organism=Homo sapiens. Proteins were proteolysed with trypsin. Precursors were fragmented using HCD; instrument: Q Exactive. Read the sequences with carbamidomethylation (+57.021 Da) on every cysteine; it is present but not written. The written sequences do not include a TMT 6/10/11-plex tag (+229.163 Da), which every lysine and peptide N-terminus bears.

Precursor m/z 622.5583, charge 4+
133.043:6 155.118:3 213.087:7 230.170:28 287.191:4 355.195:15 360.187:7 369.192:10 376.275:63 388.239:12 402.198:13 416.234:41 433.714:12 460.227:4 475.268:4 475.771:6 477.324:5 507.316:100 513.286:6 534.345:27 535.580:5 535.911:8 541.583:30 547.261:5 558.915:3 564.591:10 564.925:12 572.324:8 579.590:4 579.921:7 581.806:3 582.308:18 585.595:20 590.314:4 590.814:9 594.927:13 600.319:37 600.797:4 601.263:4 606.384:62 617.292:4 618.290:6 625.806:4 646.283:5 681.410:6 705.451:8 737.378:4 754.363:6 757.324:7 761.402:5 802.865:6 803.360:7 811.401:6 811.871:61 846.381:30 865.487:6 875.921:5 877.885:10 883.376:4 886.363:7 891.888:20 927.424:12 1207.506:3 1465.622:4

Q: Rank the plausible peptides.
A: GEPSHENNRQEDCVVMK [confident]

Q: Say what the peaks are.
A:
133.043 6 Imm-C(cam)
155.118 3 n/a
213.087 7 n/a
230.170 28 intact tag
287.191 4 b1
355.195 15 n/a
360.187 7 b5-H2O(2+)
369.192 10 b5(2+)
376.275 63 y1
388.239 12 a2
402.198 13 n/a
416.234 41 b2
433.714 12 b6(2+)
460.227 4 b10(3+)
475.268 4 n/a
475.771 6 n/a
477.324 5 n/a
507.316 100 y2
513.286 6 b3
534.345 27 n/a
535.580 5 n/a
535.911 8 n/a
541.583 30 b12(3+)
547.261 5 n/a
558.915 3 n/a
564.591 10 n/a
564.925 12 n/a
572.324 8 a4
579.590 4 n/a
579.921 7 n/a
581.806 3 n/a
582.308 18 b4-H2O
585.595 20 n/a
590.314 4 n/a
590.814 9 n/a
594.927 13 b13(3+)
600.319 37 b4
600.797 4 n/a
601.263 4 n/a
606.384 62 y3
617.292 4 b9-NH3(2+)
618.290 6 n/a
625.806 4 b9(2+)
646.283 5 n/a
681.410 6 n/a
705.451 8 y4
737.378 4 b5
754.363 6 b11(2+)
757.324 7 n/a
761.402 5 n/a
802.865 6 b12-H2O(2+)
803.360 7 b12-NH3(2+)
811.401 6 y11(2+)
811.871 61 b12(2+)
846.381 30 n/a
865.487 6 y5
875.921 5 y12(2+)
877.885 10 n/a
883.376 4 b13-NH3(2+)
886.363 7 n/a
891.888 20 b13(2+)
927.424 12 n/a
1207.506 3 n/a
1465.622 4 n/a

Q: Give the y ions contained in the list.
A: y1, y2, y3, y4, y5, y11 and y12.